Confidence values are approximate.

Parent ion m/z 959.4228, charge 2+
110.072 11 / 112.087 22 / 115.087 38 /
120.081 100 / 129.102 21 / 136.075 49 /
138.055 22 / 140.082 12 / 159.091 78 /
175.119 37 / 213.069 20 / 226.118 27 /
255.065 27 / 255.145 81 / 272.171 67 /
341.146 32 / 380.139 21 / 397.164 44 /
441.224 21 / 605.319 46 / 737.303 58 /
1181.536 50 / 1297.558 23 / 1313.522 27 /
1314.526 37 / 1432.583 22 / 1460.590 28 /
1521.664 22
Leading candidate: C[Pyro-carbamidomethyl]PRPQDFENGEFWPR [low]
Measured neutral mass: 1916.831 Da
Peak assignments:
110.072 11 = ? / 112.087 22 = imm R-NH3 / 115.087 38 = ? /
120.081 100 = imm F / 129.102 21 = ? / 136.075 49 = ? /
138.055 22 = ? / 140.082 12 = ? / 159.091 78 = imm W /
175.119 37 = y_1 / 213.069 20 = a_2 / 226.118 27 = internal PQ /
255.065 27 = ? / 255.145 81 = y_2-NH3 / 272.171 67 = y_2 /
341.146 32 = internal PQD / 380.139 21 = b_3-NH3 / 397.164 44 = b_3 /
441.224 21 = y_3-NH3 / 605.319 46 = y_4 / 737.303 58 = b_6 /
1181.536 50 = y_9 / 1297.558 23 = ? / 1313.522 27 = b_11 /
1314.526 37 = b_11 M+1 / 1432.583 22 = ? / 1460.590 28 = b_12 /
1521.664 22 = y_12

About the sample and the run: Taxonomy: Rattus norvegicus. Cleavage enzyme: trypsin.